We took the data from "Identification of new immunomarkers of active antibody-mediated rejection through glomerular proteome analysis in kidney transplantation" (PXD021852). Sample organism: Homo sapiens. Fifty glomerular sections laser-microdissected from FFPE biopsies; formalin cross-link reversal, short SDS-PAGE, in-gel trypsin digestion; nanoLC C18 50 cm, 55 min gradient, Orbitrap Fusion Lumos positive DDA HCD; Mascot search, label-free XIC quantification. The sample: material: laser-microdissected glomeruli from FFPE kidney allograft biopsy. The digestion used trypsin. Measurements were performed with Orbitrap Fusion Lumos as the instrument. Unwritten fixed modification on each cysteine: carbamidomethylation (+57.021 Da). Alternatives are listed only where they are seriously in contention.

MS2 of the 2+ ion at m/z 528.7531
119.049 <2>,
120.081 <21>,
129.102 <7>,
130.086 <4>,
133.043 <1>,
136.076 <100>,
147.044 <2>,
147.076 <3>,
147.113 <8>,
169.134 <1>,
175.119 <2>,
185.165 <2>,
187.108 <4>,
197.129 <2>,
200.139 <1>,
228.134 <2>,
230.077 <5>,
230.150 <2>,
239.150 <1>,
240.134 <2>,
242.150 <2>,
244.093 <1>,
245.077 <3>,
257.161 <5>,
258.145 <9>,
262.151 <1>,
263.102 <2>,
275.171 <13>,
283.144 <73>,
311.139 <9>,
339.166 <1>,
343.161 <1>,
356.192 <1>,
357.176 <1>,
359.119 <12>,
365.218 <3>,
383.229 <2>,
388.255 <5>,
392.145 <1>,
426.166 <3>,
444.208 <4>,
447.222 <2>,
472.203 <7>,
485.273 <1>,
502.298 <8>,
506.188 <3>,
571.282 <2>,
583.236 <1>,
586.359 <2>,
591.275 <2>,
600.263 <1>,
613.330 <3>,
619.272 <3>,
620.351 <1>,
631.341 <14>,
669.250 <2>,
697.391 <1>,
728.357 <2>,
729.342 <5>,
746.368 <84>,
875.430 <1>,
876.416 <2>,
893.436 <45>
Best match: YFDENIQK
Confidence: 99%
PTMs: none
Error: -0.7 ppm
Backbone bonds with an ion: 7 of 7
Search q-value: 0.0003
Source protein: Ferroxidase HEPHL1 (HEPHL1, Q6MZM0)
Protein positions: 593-600
Organism: Homo sapiens
Matched peaks:
- 120.081: imm F
- 129.102: y1-H2O
- 130.086: y1-NH3
- 136.076: imm Y
- 147.113: y1
- 200.139: int(NI-CO)
- 228.134: int(NI)
- 242.150: int(IQ)
- 244.093: int(EN)
- 245.077: int(DE)
- 257.161: y2-H2O
- 258.145: y2-NH3
- 263.102: int(FD)
- 275.171: y2
- 283.144: a2
- 311.139: b2
- 339.166: int(ENI-H2O)
- 356.192: int(NIQ)
- 357.176: int(ENI)
- 359.119: int(DEN)
- 388.255: y3
- 392.145: int(FDE)
- 426.166: b3
- 447.222: y7(2+)
- 472.203: int(DENI)
- 485.273: y4-NH3
- 502.298: y4
- 506.188: int(FDEN)
- 613.330: y5-H2O
- 631.341: y5
- 669.250: b5
- 728.357: y6-H2O
- 729.342: y6-NH3
- 746.368: y6
- 875.430: y7-H2O
- 876.416: y7-NH3
- 893.436: y7